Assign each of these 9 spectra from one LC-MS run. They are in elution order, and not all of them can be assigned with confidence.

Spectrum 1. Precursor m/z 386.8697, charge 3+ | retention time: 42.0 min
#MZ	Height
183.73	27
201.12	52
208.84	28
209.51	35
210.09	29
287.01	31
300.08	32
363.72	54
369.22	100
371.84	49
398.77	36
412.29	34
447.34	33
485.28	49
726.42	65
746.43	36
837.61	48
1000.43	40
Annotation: 369.22 y3 +PPR | 726.42 y7 | 363.72 y7++
Top candidate: GM(ox)DIGTAKPPR (prob. 0.60); anything else (prob. 0.40)

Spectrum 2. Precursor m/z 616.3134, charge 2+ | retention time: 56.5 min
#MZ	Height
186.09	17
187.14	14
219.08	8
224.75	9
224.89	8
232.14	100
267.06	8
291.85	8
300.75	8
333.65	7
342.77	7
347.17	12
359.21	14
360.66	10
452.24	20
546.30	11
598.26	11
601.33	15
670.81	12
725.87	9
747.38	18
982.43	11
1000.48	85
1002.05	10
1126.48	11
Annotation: 232.14 y2 +GR | 347.17 y3 +D | 747.38 y7 | 452.24 y8++ +R | 1000.48 b9
Top candidate: VNDRGPFVDGR (prob. 0.90)
Molecular formula: C52H82N18O17
Theoretical neutral mass: 1230.6105 Da
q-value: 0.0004
Order not fixed by the main ion series: V1-D3, G5-V8, G10-R11

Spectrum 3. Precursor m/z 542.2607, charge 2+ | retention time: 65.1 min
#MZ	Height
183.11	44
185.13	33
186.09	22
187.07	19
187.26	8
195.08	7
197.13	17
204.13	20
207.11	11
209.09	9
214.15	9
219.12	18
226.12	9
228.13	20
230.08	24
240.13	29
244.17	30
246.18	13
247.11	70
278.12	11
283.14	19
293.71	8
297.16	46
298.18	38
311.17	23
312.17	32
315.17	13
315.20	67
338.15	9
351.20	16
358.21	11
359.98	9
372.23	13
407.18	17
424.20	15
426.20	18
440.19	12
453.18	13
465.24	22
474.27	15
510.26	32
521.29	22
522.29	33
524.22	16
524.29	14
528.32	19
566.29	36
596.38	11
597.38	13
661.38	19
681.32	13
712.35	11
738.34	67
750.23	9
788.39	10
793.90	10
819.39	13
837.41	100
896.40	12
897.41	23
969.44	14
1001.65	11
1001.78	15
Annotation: 204.13 y2 +GK | 351.20 y3 +F | 465.24 y5 +GG | 566.29 y6 +T | 681.32 y7 +D | 738.34 y8 +G | 837.41 y9 +V | 247.11 b2 +VM(ox) | 819.39 y9-H2O | 183.11 b2-CH4SO | 219.12 a2 | 510.26 p-CH4SO++
Top candidate: VM(ox)VGDTGGFGK (prob. 0.99)
Molecular formula: C46H74N12O16S
Theoretical neutral mass: 1082.5066 Da
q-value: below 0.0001
Order not fixed by the main ion series: V1-M2, G10-K11

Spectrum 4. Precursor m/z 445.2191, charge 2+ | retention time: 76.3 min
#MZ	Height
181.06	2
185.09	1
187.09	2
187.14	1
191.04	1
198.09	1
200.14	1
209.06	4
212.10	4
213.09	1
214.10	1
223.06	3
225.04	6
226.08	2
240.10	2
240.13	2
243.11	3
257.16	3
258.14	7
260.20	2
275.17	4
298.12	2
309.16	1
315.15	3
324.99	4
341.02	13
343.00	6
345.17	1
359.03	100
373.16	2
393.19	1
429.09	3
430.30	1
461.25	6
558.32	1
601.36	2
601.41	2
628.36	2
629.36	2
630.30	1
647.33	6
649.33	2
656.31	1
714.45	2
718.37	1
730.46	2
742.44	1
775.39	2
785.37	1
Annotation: 275.17 y2 +QK | 461.25 y3 +W | 647.33 y4 +W | 718.37 y5 +A | 775.39 y6 +G | 243.11 b3 +NGA | 257.16 y2-H2O | 258.14 y2-NH3 | 630.30 y4-NH3 | 226.08 b3-NH3
Top candidate: NGAWWQK (prob. 0.90)
Molecular formula: C42H56N12O10
Theoretical neutral mass: 888.4242 Da
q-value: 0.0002
Order not fixed by the main ion series: Q6-K7

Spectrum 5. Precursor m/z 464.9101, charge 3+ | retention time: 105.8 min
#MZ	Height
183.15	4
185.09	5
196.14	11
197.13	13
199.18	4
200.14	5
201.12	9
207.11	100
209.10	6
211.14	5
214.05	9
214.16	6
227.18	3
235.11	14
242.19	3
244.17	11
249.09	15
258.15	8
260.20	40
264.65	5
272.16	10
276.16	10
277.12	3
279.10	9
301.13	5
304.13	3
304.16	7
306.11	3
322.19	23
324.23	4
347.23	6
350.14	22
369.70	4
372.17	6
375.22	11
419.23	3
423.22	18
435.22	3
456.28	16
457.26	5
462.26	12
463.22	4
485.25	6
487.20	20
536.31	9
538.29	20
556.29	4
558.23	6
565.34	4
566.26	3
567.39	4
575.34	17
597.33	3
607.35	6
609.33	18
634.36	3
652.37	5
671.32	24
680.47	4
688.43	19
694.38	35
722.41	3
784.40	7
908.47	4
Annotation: 260.20 y2 +IK | 375.22 y3 +D | 538.29 y4 +Y | 609.33 y5 +A | 722.41 y6 +L | 908.47 y8 +AD | 322.19 b3 +LAH | 485.25 b4 +Y | 556.29 b5 +A | 671.32 b6 +D | 784.40 b7 +L | 242.19 y2-H2O | 457.26 a4 | 350.14 YAD internal | 372.17 AHY internal | 463.22 YADL internal | 487.20 HYAD internal
Top candidate: LAHYADLAYDIK (prob. 0.99)
Molecular formula: C65H97N15O19
Theoretical neutral mass: 1391.7085 Da
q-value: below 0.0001
Order not fixed by the main ion series: L1-H3, I11-K12
Likely also present: SFSAIFEK, charge 2, m/z 464.74; its peaks: 235.11 b2 | 276.16 y2 | 423.22 y3 | 536.31 y4 | 607.35 y5 | 694.38 y6

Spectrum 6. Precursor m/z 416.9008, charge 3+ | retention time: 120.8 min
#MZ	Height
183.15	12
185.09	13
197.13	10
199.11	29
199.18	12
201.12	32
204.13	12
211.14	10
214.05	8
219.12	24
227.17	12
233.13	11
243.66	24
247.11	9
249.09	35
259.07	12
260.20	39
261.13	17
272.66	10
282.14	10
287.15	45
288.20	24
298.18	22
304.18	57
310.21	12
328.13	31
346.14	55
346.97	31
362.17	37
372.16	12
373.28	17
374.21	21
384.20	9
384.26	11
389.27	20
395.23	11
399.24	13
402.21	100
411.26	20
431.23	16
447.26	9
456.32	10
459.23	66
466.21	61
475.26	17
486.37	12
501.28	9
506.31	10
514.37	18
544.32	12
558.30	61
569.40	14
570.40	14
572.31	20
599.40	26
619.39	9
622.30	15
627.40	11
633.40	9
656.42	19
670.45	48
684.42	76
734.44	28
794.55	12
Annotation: 466.21 y4 | 622.30 y6 +GV | 304.18 b2 +FR | 627.40 b5 +IPL | 684.42 b6 +G | 402.21 y4-CH4SO | 501.28 y5-CH4SO | 558.30 y6-CH4SO | 287.15 b2-NH3 | 389.27 a3 | 599.40 a5 | 656.42 a6
Top candidate: FRIPLGVGSM(ox)R (prob. 0.90)
Molecular formula: C55H93N17O14S
Theoretical neutral mass: 1247.6809 Da
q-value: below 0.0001
Order not fixed by the main ion series: F1-R2, I3-L5, G8-R11

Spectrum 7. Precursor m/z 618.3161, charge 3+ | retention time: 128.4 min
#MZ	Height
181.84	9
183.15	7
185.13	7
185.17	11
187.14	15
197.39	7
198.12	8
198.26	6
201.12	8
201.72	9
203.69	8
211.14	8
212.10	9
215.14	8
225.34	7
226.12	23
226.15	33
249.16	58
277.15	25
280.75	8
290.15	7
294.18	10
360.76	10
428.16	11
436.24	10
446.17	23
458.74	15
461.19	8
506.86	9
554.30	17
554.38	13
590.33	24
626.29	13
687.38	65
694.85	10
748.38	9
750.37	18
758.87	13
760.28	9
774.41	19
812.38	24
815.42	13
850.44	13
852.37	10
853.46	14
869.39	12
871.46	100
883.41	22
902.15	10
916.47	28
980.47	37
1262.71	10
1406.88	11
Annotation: 590.33 y5 | 687.38 y6 +P | 774.41 y7 +S | 871.46 y8 +P | 436.24 y8++ | 277.15 b2 +YI | 869.39 b7 | 853.46 y8-H2O | 249.16 a2 | 446.17 PNSM(ox) internal
Top candidate: YIFPNSM(ox)LPSPSQISR (prob. 0.90)
Molecular formula: C83H129N21O25S
Theoretical neutral mass: 1851.9189 Da
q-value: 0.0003
Order not fixed by the main ion series: Y1-I2, F3-M7, S12-R16

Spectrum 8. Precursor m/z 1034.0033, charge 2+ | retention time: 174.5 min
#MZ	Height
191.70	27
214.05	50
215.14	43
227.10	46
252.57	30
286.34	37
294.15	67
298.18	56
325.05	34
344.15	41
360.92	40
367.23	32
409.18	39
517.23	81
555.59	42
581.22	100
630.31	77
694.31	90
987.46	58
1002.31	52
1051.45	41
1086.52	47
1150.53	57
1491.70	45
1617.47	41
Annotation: 294.15 y2 +M(ox)K | 409.18 y3 +D | 581.22 y5 +GD | 694.31 y6 +L | 1051.45 y9 +DEI | 1150.53 y10 +V | 1491.70 y13 +NQV | 215.14 b2 +IT | 630.31 y6-CH4SO | 987.46 y9-CH4SO | 517.23 y9-H2O++ | 298.18 b3-H2O
Top candidate: ITTM(ox)LNQVVDEILGDDM(ox)K (prob. 0.90)
Molecular formula: C86H147N21O33S2
Theoretical neutral mass: 2065.9912 Da
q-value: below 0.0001
Order not fixed by the main ion series: I1-T2, T3-L5, N6-V8, D10-I12, G14-D15, M17-K18

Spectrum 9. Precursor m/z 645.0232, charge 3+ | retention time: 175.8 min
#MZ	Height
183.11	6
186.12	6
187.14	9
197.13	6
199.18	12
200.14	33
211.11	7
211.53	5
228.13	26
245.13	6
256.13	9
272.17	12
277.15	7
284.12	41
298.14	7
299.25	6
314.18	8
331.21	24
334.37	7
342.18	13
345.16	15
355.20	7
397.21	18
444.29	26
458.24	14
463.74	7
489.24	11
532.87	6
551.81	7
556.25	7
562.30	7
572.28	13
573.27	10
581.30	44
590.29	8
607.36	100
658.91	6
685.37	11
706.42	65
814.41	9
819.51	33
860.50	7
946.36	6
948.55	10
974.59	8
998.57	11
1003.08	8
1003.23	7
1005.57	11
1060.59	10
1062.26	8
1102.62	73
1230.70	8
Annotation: 331.21 y3 +VGR | 444.29 y4 +I | 607.36 y5 +Y | 706.42 y6 +V | 819.51 y7 +L | 948.55 y8 +E | 1005.57 y9 +G | 1102.62 y10 +P | 551.81 y10++ | 228.13 b2 +NL | 342.18 b3 +N | 489.24 b4 +F | 590.29 b5 +T | 211.11 b2-NH3 | 572.28 b5-H2O | 573.27 b5-NH3 | 685.37 b6-H2O | 814.41 b7-NH3 | 200.14 a2 | 314.18 a3 | 277.15 YI internal | 284.12 PGE internal | 397.21 PGEL internal
Top candidate: NLNFTIQPGELVYIVGR (prob. 0.99)
Molecular formula: C89H141N23O25
Theoretical neutral mass: 1932.0469 Da
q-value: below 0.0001
Order not fixed by the main ion series: N1-L2, I6-Q7, V15-R17

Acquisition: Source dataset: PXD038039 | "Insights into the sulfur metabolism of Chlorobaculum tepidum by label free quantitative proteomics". This sample is of Chlorobaculum tepidum TLS origin. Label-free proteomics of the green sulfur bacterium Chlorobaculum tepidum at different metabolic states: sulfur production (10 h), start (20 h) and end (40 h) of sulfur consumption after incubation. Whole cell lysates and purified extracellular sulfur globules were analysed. Conditions of this sample: material: whole cell lysate; time: 40 hours post incubation. Protease used: trypsin. Fragmentation technique: HCD.